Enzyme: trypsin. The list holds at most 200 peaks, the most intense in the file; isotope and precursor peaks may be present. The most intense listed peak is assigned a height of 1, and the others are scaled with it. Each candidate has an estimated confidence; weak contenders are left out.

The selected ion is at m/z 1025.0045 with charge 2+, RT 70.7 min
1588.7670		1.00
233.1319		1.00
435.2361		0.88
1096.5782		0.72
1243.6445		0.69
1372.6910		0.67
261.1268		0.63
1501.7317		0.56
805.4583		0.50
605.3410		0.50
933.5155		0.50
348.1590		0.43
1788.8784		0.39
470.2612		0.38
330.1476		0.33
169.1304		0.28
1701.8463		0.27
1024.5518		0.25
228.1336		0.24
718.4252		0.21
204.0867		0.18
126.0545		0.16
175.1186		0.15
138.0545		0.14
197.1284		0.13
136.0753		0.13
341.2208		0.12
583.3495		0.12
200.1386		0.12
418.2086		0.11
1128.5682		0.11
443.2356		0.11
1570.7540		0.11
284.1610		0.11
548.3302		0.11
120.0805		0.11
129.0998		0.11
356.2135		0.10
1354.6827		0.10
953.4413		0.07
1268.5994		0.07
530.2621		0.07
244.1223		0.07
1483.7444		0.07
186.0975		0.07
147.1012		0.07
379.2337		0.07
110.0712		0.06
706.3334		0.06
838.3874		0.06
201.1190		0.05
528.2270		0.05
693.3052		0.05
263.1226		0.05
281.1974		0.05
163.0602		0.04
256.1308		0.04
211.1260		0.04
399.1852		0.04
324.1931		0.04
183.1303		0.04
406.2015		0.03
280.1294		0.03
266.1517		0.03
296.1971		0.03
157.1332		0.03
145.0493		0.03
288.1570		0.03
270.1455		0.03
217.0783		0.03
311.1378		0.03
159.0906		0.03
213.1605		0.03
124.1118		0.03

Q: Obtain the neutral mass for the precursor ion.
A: With 1.00728 as the proton mass, (m/z − 1.00728) × 2 = 2047.994 Da.

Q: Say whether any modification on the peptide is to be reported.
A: Yes. Reportable: oxidation on M1.

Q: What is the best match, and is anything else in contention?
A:
1. M(+15.99)ISLSEEFYQSLGLPYR	0.99

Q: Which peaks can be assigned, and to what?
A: y(13) (1588.7670); a(2) (233.1319); y(3) (435.2361); y(9) (1096.5782); y(10) (1243.6445); y(11) (1372.6910); b(2) (261.1268); y(12) (1501.7317); y(7) (805.4583); y(5) (605.3410); y(8) (933.5155); b(3) (348.1590); y(15) (1788.8784); b(3)-H2O (330.1476); y(14) (1701.8463); y(6) (718.4252); y(1) (175.1186); b(2)-CH4SO (197.1284); imm(Y) (136.0753); y(3)-NH3 (418.2086); b(4)-H2O (443.2356); y(13)-H2O (1570.7540); b(3)-CH4SO (284.1610); imm(F) (120.0805); y(11)-H2O (1354.6827); b(5)-H2O (530.2621); internal SLS (288.1570); internal SLS-H2O (270.1455); internal FY (311.1378)

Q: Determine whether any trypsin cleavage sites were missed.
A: No.

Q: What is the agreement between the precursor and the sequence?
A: The m/z calculates to 1025.0035, so the error is +1.0 ppm.

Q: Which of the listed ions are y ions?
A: y1, y3, y5, y6, y7, y8, y9, y10, y11, y12, y13, y14 and y15.

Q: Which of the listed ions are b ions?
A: b2 and b3.